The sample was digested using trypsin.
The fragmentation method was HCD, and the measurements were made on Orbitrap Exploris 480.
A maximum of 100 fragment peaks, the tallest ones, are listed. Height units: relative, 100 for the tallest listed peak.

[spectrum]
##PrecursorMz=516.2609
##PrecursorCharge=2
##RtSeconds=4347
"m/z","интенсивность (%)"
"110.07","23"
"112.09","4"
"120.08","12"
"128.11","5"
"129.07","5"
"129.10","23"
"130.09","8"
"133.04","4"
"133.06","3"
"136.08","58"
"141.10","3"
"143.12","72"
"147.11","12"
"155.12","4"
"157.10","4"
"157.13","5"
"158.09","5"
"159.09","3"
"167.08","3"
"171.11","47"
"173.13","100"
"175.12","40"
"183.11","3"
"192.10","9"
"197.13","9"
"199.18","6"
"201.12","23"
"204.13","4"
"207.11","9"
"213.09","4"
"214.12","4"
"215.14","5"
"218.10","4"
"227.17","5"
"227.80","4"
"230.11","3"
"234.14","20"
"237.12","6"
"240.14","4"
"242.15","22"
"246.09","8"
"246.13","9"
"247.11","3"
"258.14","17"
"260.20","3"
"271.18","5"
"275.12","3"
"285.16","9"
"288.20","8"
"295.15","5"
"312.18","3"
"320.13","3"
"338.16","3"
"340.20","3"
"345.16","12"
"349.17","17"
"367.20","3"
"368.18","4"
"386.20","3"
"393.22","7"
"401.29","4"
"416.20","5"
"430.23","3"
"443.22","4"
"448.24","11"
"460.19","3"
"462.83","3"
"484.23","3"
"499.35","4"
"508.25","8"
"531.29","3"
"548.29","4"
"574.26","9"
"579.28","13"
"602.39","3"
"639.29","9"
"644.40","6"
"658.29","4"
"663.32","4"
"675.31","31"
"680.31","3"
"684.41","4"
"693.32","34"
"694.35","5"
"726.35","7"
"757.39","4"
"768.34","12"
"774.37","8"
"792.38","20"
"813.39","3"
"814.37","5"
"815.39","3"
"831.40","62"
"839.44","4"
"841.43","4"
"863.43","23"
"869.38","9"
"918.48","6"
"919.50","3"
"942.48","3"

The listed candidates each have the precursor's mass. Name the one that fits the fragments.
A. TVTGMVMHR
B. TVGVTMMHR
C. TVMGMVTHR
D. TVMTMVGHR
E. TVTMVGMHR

B

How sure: high
Peak identities:
imm(H) 110.07
imm(R-NH3) 112.09
y1-NH3 158.09
a2 173.13
y1 175.12
b2-H2O 183.11
b2 201.12
b3-H2O 240.14
b3 258.14
y2-NH3 295.15
y2 312.18
y5++ 338.16
y3 443.22
y4 574.26
y5 675.31
y6 774.37
y7-H2O 813.39
y7-NH3 814.37
y7 831.40